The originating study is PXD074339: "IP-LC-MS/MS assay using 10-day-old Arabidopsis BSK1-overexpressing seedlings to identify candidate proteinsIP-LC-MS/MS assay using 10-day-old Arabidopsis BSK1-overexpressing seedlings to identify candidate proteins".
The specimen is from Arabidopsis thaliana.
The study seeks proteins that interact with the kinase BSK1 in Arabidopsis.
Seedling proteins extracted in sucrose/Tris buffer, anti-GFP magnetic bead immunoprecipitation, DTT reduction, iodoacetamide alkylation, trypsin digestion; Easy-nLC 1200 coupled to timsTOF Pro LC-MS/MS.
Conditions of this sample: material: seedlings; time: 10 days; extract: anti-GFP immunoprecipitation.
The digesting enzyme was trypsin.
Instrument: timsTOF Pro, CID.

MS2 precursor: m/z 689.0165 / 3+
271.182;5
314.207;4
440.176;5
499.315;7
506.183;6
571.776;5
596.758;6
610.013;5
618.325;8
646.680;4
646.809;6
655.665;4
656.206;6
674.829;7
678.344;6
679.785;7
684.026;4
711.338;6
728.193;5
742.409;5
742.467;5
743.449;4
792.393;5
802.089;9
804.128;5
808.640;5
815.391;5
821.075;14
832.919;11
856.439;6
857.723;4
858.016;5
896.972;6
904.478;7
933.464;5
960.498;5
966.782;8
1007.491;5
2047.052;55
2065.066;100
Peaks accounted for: y6++ 314.21, y7 742.41, y15++ 904.48, b9-H2O++ 571.78
Best hit: EQVEERLEFYDKGVAPR
Match confidence: 0.60
Other candidates: none of these [0.40]